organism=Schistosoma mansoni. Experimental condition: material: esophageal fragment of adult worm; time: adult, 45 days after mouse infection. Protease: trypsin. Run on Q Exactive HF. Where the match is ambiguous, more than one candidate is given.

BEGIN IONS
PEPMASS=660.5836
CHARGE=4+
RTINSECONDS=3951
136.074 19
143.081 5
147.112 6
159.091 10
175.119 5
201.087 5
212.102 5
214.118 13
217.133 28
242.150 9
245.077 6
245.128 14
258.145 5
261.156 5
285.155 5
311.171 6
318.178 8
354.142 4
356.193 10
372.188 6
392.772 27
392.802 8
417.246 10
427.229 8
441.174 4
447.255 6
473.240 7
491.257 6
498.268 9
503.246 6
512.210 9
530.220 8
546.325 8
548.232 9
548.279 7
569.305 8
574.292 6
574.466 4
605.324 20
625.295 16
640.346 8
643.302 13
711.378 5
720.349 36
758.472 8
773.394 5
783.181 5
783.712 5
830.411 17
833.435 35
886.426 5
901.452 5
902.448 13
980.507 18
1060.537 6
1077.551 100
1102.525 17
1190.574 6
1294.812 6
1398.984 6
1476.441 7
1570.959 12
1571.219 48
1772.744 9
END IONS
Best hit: AAAAAAAAAAAEAAASAAAINSAGPQGGTSAR
Posterior probability: 99%
Mods: none
Theoretical neutral mass: 2638.3059 Da
Precursor error: -0.2 ppm
Share of listed intensity explained: 18%
Backbone bonds with an ion: 16 of 31
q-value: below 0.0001
Protein's organism: Schistosoma mansoni
Identified fragments: 175.119 is y(1) +R, 491.257 is y(5), 548.279 is y(6) +G, 773.394 is y(8) +PQ, 830.411 is y(9) +G, 901.452 is y(10) +A, 1102.525 is y(12) +NS, 143.081 is b(2) +AA, 214.118 is b(3) +A, 285.155 is b(4) +A, 356.193 is b(5) +A, 427.229 is b(6) +A, 498.268 is b(7) +A, 569.305 is b(8) +A, 640.346 is b(9) +A, 711.378 is b(10) +A
Likely also present: ASGSSSAILQPFLDSTVGNK (3+, m/z 660.34): 147.112 is y(1), 261.156 is y(2), 318.178 is y(3), 417.246 is y(4), 548.232 is b(7), 605.324 is y(6), 720.349 is y(7), 833.435 is y(8), 980.507 is y(9), 1077.551 is y(10)